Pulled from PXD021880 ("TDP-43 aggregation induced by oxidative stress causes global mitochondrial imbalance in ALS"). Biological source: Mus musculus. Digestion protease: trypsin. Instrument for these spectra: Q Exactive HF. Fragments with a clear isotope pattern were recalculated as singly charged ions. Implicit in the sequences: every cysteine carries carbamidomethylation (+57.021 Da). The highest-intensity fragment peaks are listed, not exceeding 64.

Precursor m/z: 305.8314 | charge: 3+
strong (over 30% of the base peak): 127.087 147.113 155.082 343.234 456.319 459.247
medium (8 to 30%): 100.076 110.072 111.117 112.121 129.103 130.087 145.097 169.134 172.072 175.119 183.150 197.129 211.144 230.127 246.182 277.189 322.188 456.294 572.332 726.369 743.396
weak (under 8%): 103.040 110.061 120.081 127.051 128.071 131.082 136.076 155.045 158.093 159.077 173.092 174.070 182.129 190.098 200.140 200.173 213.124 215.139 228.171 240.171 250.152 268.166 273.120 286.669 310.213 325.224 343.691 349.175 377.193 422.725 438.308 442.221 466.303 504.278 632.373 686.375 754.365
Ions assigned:
- 155.082: b2-H2O
- 459.247: y3
- 322.188: y2
- 175.119: y1
- 743.396: y6
- 230.127: y3++
- 145.097: a2
- 110.072: imm(H)
- 572.332: y4
- 726.369: y6-NH3
- 286.669: y4++
- 686.375: y5
- 173.092: b2
- 120.081: imm(F)
- 343.691: y5++
- 273.120: int(TGN)
- 158.093: y1-NH3
- 442.221: y3-NH3
- 422.725: y7++
Peptide: ATGNLHFR
Confidence: confident, 99%
Other contenders: none found
Formula: C40H62N14O11
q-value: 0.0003
Protein match: Ceramide synthase 5 (Cers5, Q9D6K9)
Measured neutral mass: 914.472 Da
Order not shown by the fragments: none